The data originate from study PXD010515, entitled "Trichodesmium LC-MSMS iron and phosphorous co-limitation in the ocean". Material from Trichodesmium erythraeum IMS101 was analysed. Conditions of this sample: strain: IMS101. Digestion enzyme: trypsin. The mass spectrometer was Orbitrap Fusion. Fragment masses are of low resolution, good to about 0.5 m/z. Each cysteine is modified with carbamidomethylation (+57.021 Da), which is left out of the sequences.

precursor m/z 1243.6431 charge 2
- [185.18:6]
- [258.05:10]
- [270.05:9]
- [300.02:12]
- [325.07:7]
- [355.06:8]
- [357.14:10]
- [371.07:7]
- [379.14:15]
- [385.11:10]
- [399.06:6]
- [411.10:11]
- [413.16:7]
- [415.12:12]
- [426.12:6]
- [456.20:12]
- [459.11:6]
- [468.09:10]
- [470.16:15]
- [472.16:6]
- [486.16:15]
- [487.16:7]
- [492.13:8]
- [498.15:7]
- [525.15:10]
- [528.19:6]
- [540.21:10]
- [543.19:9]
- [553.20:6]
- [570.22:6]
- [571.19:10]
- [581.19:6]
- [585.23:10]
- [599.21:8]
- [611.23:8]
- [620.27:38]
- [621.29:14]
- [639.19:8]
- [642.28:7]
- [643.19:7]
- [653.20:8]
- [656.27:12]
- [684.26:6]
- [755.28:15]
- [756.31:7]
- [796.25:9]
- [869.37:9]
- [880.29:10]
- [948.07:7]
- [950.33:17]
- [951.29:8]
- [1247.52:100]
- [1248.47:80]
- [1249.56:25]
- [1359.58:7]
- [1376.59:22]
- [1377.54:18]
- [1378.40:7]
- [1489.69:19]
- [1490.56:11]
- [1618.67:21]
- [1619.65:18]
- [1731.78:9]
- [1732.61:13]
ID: ADALDLGVIELEPTVTNDQIGFR, near certain
Modifications: none
Mass error: +0.6 ppm
Explained intensity: 61%
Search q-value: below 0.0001
Precursor neutral mass: 2485.272 Da
Order taken from the database: A1-A3, P13-V15, T16-D18, G21-R23
Interpreted peaks: 379.14 (y3); 492.13 (y4); 620.27 (y5); 950.33 (y8); 1247.52 (y11); 1376.59 (y12); 1489.69 (y13); 1618.67 (y14); 1731.78 (y15); 258.05 (b3); 371.07 (b4); 486.16 (b5); 599.21 (b6); 656.27 (b7); 755.28 (b8); 1359.58 (y12-NH3); 468.09 (b5-H2O); 581.19 (b6-H2O); 639.19 (b7-NH3); 571.19 (a6); 621.29 (y5 isotope); 756.31 (b8 isotope); 951.29 (y8 isotope); 1248.47 (y11 isotope); 1377.54 (y12 isotope); 1490.56 (y13 isotope); 1619.65 (y14 isotope)